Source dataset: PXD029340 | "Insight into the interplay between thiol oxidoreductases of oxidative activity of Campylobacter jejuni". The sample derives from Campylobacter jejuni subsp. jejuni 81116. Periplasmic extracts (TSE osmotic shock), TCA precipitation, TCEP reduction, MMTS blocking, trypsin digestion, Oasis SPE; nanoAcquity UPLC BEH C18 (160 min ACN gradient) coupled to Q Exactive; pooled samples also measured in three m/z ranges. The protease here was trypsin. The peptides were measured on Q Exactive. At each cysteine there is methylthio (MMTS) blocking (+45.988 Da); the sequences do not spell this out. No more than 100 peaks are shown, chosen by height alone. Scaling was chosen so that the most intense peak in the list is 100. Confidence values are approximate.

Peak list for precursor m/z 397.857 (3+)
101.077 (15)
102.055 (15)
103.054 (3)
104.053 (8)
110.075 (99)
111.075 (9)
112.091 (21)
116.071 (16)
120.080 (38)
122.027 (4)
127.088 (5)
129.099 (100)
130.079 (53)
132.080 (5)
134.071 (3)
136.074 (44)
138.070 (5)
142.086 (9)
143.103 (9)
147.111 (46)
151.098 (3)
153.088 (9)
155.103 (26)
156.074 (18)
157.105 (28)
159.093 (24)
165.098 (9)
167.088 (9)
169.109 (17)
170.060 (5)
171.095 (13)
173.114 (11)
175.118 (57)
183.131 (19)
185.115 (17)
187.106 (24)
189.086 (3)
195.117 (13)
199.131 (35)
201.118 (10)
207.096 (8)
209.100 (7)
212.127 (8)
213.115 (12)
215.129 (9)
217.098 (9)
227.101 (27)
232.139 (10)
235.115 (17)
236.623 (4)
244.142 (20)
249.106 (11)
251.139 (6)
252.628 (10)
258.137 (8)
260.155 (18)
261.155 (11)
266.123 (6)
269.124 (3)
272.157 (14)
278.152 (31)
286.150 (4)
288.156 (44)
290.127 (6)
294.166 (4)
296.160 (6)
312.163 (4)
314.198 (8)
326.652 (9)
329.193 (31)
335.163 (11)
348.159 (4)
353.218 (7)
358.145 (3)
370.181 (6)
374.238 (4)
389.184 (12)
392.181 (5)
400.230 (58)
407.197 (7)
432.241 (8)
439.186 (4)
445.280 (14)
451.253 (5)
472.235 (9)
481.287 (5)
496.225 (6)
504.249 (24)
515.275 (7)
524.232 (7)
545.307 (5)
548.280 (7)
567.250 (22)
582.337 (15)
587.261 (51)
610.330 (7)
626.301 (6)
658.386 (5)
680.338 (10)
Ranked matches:
1) RMPSDTPEMK [probable]
PTMs: none
Monoisotopic mass: 1190.5424 Da
Matched intensity: 15%
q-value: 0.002
Fragment annotation:
y1: 147.111
y2: 278.152
y3: 407.197
y4: 504.249
y4 2+: 252.628
b4: 472.235
b4 2+: 236.623
b5: 587.261
y3-H2O: 389.184
a2: 260.155
precursor-NH3 3+: 392.181
immonium E: 102.055
immonium M: 104.053